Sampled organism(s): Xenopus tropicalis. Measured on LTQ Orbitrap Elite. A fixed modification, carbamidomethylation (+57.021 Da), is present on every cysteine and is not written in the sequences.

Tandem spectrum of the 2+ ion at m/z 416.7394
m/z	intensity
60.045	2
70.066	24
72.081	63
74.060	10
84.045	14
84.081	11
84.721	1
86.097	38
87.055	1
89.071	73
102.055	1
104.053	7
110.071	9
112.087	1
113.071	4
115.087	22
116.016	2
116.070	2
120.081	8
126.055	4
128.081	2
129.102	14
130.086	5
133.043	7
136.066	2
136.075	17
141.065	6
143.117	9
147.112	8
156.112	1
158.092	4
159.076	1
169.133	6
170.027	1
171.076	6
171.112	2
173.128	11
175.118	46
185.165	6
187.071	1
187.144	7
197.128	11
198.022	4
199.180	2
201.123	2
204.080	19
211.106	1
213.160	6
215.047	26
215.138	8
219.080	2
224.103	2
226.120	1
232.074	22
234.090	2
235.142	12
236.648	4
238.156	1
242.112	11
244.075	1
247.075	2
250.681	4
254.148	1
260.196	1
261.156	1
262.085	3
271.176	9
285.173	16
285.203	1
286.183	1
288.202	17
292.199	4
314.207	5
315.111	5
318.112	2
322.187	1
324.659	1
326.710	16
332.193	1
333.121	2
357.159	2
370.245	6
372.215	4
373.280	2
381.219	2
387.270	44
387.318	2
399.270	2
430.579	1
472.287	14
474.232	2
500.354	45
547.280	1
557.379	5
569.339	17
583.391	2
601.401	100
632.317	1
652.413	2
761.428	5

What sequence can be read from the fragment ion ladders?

The neutral mass of the precursor (m/z 416.7394, 2+) is 831.464 Da.

y-ion series, C-terminus onward, starting at 19.018 (water plus a proton):
y1 175.118: +156.100 = R
y2 288.202: +113.084 = L/I
y3 387.270: +99.068 = V
y4 500.354: +113.084 = L/I
y5 601.401: +101.047 = T
y6 761.428: +160.027 = C(+57.02)
Interval from the last y ion to the full peptide (MH+): 71.04 = A

b-ion series, N-terminus onward, starting at 1.007 (a proton):
b2 232.074: +231.067 = a gap that may be A + C(+57.02) (this step gives no order)
b3 333.121: +101.047 = T

Matched peptide: ACTIVLR. Calculated mass: 831.464 Da. Caveat: nothing in these steps tells L from I.

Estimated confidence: 99%
Identified fragments: imm V at 72.081 | imm T at 74.060 | imm L/I at 86.097 | imm R-NH3 at 112.087 | imm C(cam) at 133.043 | y1-NH3 at 158.092 | y1 at 175.118 | IV-CO internal at 185.165 | TI-CO internal at 187.144 | TI-H2O internal at 197.128 | a2 at 204.080 | IV internal at 213.160 | TI internal at 215.138 | b2 at 232.074 | CT-CO internal at 234.090 | CT-H2O internal at 244.075 | y4(2+) at 250.681 | CT internal at 262.085 | y2-NH3 at 271.176 | y2 at 288.202 | y5-H2O(2+) at 292.199 | TIV internal at 314.207 | b3-H2O at 315.111 | b3 at 333.121 | y3-NH3 at 370.245 | y6-H2O(2+) at 372.215 | y6(2+) at 381.219 | y3 at 387.270 | CTIV internal at 474.232 | y4 at 500.354 | y5-H2O at 583.391 | y5 at 601.401 | y6 at 761.428